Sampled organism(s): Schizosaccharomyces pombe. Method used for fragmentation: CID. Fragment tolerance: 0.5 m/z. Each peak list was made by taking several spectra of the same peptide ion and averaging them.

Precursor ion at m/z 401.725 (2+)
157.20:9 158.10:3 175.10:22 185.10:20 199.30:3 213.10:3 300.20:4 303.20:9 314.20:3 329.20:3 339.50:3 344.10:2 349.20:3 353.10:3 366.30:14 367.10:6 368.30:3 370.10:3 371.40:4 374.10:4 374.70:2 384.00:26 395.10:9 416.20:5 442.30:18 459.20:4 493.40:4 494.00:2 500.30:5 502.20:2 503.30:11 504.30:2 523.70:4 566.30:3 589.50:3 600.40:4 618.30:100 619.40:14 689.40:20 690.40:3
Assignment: IADSLQR
Estimated probability: 99%
Molecular formula: C33H59N11O12
Organism: Schizosaccharomyces pombe
Assignments: 618.30 y5+ | 175.10 y1+ | 689.40 y6+ | 185.10 b2+ | 619.40 y5+ iso1 | 503.30 y4+ | 157.20 a2+ or y1-H2O+ | 303.20 y2+ | 416.20 y3+ | 500.30 b5+ | 300.20 b3+ | 690.40 y6+ iso1 | 504.30 y4+ iso1